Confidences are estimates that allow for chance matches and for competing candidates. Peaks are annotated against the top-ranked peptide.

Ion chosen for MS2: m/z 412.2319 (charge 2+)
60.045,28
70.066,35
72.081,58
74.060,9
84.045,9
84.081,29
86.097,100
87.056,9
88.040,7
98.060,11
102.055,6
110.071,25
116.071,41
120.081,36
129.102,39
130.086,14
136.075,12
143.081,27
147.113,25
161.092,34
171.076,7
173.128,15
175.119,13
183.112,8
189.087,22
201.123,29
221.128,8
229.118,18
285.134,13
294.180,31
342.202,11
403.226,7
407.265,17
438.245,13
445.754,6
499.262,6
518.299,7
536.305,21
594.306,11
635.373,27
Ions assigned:
* 147.11 = y(1) +K
* 294.18 = y(2) +F
* 407.27 = y(3) +I
* 536.31 = y(4) +E
* 635.37 = y(5) +V
* 189.09 = b(2) +ST
* 129.10 = y(1)-H2O
* 130.09 = y(1)-NH3
* 518.30 = y(4)-H2O
* 171.08 = b(2)-H2O
* 60.05 = a(1)
* 161.09 = a(2)
* 403.23 = precursor-H2O^2
* 173.13 = internal TV-CO
* 183.11 = internal TV-H2O
* 201.12 = internal TV
* 229.12 = internal VE
* 342.20 = internal VEI
* 72.08 = immonium V
* 74.06 = immonium T
* 84.05 = immonium E-H2O
* 84.08 = immonium K-NH3
* 86.10 = immonium L/I
* 102.06 = immonium E
* 120.08 = immonium F
Plausible peptides:
  STVEIFK - 0.99
PTMs: none | Elemental formula: C38H62N8O12 | Theoretical neutral mass: 822.4487 Da | Precursor error: +0.6 ppm | Share of listed intensity explained: 72% | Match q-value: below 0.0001

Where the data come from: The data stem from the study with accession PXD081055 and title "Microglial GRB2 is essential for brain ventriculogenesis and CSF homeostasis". Origin (species): Mus musculus. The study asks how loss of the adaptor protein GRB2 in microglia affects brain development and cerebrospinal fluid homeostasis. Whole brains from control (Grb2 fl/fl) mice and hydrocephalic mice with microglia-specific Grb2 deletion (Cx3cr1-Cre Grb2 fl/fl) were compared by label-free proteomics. Conditions of this sample: material: whole brain; genotype: microglia-specific Grb2 knockout (Cx3cr1-Cre Grb2 fl/fl); health: hydrocephalus. Digest: trypsin. The fragmentation method was HCD, and the measurements were made on Q Exactive Plus.